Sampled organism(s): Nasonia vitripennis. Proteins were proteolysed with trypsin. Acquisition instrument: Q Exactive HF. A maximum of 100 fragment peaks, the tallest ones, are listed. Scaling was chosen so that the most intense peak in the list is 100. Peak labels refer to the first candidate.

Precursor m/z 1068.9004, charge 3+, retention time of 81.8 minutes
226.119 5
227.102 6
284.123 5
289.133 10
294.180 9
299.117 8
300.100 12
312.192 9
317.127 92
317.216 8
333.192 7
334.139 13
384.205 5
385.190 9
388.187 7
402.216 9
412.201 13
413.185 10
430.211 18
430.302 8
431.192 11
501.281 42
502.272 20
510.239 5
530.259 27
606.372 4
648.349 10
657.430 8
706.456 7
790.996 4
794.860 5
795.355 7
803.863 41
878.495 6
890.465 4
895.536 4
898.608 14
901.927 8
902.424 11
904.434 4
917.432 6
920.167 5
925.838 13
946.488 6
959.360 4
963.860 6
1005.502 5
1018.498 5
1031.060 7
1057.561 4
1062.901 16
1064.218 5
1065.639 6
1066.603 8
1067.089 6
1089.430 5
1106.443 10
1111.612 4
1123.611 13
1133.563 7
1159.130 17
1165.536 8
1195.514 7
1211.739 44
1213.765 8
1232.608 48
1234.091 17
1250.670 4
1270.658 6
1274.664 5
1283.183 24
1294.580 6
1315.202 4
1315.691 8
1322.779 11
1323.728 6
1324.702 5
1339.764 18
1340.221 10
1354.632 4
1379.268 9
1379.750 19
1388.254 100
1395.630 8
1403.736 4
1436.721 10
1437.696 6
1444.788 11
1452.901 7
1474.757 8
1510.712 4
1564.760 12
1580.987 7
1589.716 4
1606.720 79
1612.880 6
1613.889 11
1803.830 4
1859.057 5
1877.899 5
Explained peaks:
m/z 317.216: y3
m/z 430.302: y4
m/z 657.430: y6
m/z 898.608: y8
m/z 1211.739: y11
m/z 606.372: y11^2
m/z 1452.901: y13
m/z 1580.987: y14
m/z 790.996: y14^2
m/z 1859.057: y16
m/z 1031.060: y18^2
m/z 1066.603: y19^2
m/z 1123.611: y20^2
m/z 1159.130: y21^2
m/z 1283.183: y23^2
m/z 1388.254: y25^2
m/z 1444.788: y26^2
m/z 317.127: b3
m/z 430.211: b4
m/z 1274.664: b23^2
m/z 1322.779: y12-17
m/z 1057.561: y19-18^2
m/z 1379.268: y25-18^2
m/z 1379.750: y25-17^2
m/z 299.117: b3-18
m/z 300.100: b3-17
m/z 412.201: b4-18
m/z 413.185: b4-17
m/z 510.239: b5-17
m/z 1606.720: b15-18
m/z 289.133: a3
m/z 402.216: a4
m/z 1062.901: precursor-18^3
m/z 226.119: internal QP
m/z 294.180: internal PLT-18
m/z 312.192: internal PLT
Ranking: {"QGMLPLTFANASDYDKIQPTDKINILGLK": "99%"}
Mass error: -3.3 ppm; Backbone bonds with an ion: 15 of 28; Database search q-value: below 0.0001; Measured neutral mass: 3203.679 Da; Stretches of unproven order: Q1-M3, P5-L6, T7-F8, S12-D13, Y14-D15, I17-Q18, P19-D21, K22-I23, N24-I25, G27-K29